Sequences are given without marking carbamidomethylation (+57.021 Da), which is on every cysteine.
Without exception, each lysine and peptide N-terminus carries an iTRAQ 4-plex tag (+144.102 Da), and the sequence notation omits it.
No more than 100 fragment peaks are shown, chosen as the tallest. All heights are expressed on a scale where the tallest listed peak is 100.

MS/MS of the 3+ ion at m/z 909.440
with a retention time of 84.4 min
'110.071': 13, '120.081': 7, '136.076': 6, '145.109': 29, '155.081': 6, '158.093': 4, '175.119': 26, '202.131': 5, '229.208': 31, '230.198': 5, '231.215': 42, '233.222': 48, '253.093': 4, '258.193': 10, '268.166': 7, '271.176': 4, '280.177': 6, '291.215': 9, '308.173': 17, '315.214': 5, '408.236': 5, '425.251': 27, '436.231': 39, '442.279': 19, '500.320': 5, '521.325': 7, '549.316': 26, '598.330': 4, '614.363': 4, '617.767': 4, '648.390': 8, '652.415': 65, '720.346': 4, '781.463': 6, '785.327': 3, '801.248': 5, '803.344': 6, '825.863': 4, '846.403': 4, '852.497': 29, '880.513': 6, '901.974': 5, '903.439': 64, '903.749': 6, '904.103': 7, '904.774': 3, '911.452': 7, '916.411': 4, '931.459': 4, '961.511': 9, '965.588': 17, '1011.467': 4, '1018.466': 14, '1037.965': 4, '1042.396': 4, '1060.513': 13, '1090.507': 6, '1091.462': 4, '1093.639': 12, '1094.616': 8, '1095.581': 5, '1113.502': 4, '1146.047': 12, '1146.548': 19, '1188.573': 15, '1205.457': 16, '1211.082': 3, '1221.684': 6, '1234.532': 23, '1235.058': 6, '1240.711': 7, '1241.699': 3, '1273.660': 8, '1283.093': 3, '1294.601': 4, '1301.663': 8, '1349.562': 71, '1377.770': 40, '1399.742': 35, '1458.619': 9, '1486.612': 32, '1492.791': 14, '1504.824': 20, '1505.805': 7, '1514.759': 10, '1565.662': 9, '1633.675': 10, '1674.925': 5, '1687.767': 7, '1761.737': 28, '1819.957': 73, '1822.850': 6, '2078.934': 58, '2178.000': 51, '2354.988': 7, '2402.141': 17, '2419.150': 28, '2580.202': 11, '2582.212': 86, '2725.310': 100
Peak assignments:
| m/z | ion |
|---|---|
| 175.119 | y1 +R |
| 442.279 | y4 +PGI |
| 652.415 | y6 +PI |
| 781.463 | y7 +E |
| 852.497 | y8 +A |
| 965.588 | y9 +I |
| 1093.639 | y10 +Q |
| 1240.711 | y11 +F |
| 1377.770 | y12 +H |
| 1492.791 | y13 +D |
| 931.459 | y16²⁺ +TMD[+21.9819] |
| 1011.467 | y17²⁺ +C |
| 2078.934 | y18 +G |
| 2178.000 | y19 +V |
| 1146.047 | y20²⁺ +I |
| 2419.150 | y21 +Q |
| 308.173 | b1 +Y |
| 436.231 | b2 +Q |
| 549.316 | b3 +I |
| 648.390 | b4 +V |
| 1234.532 | b9 |
| 1349.562 | b10 +D |
| 1486.612 | b11 +H |
| 1633.675 | b12 +F |
| 1761.737 | b13 +Q |
| 1037.965 | b16²⁺ +IAE |
| 158.093 | y1-NH3 |
| 271.176 | y2-NH3 |
| 425.251 | y4-NH3 |
| 2402.141 | y21-NH3 |
| 1211.082 | b20-H2O²⁺ |
| 280.177 | a1 |
| 408.236 | a2 |
| 521.325 | a3 |
| 1458.619 | a11 |
| 903.439 | p-H2O³⁺ |
| 155.081 | internal-PG |
| 253.093 | internal-DH |
| 268.166 | internal-IPG |
| 110.071 | Imm-H |
| 120.081 | Imm-F |
| 136.076 | Imm-Y |
| 145.109 | intact tag |
| 1146.548 | y20²⁺ iso1 |
Leading candidate: YQIVGCTMDDHFQIAEPIPGIR plus a sodium ion in place of a proton (+21.982 Da), site not determined
How sure: 90%
Measured neutral mass: 2725.298 Da

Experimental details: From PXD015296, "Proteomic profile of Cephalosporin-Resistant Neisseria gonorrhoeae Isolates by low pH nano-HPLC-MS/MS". organism=Neisseria gonorrhoeae. Sample details: material: cells; medium: GC agar; time: 20 h growth; extract: whole-cell lysate, tryptic peptides; itraq channels: reference strain ATCC 49226 (114) and three cephalosporin-resistant clinical isolates (115, 116, 117). Enzyme: trypsin. Instrument: Q Exactive.